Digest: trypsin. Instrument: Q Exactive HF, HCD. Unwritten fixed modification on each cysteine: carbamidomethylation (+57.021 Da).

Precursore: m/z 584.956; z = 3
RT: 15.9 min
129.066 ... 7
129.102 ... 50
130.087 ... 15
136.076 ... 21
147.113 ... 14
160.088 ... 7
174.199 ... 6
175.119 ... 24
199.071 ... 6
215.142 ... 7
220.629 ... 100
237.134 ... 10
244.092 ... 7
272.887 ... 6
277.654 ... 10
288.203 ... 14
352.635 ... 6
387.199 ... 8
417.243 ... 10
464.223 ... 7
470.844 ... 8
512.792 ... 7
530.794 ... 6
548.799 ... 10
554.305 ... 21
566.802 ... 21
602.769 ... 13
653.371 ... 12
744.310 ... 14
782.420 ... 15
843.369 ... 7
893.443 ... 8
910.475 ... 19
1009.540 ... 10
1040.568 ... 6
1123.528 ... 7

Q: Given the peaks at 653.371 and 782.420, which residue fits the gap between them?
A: That is a gap of 129.049, so it matches glutamate (E) (residue mass 129.043).

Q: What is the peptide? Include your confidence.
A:
  KQEDNEVQEVHEIR | 0.99

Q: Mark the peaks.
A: 175.12 (y1), 288.20 (y2), 417.24 (y3), 554.31 (y4), 277.65 (y4(2+)), 653.37 (y5), 782.42 (y6), 910.48 (y7), 1009.54 (y8), 744.31 (b6), 843.37 (b7), 893.44 (y7-17)

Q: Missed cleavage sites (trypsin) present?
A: 1, namely after K1.

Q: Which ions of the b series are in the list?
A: b6 and b7.

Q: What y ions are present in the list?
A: y1, y2, y3, y4, y5, y6, y7 and y8.